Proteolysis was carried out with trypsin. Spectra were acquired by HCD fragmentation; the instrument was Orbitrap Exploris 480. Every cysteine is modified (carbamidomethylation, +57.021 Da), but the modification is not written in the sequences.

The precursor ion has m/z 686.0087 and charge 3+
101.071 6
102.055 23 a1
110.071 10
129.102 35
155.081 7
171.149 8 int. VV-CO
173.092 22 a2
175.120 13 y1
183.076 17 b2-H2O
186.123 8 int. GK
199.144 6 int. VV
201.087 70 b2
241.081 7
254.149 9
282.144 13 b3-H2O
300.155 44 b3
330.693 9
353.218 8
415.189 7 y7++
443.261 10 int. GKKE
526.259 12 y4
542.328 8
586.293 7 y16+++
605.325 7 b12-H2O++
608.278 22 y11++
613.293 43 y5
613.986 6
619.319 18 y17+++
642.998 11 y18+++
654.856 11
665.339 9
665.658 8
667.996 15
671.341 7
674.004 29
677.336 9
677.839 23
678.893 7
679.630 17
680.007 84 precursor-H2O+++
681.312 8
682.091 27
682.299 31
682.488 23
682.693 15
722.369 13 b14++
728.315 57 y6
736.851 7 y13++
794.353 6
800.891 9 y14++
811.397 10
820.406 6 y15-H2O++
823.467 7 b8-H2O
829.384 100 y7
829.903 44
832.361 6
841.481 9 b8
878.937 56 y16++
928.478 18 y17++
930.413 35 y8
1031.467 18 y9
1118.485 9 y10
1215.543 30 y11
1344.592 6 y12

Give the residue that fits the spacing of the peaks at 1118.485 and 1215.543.
Delta = 97.058; match: proline (P) (residue mass 97.053).

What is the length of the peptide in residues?
A total of 19 residues.

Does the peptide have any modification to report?
Yes. Reportable: deamidation on N14.

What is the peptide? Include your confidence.
1. EAVVGKKEPSTTTN[+0.9840]SYSTR (confidence 0.99)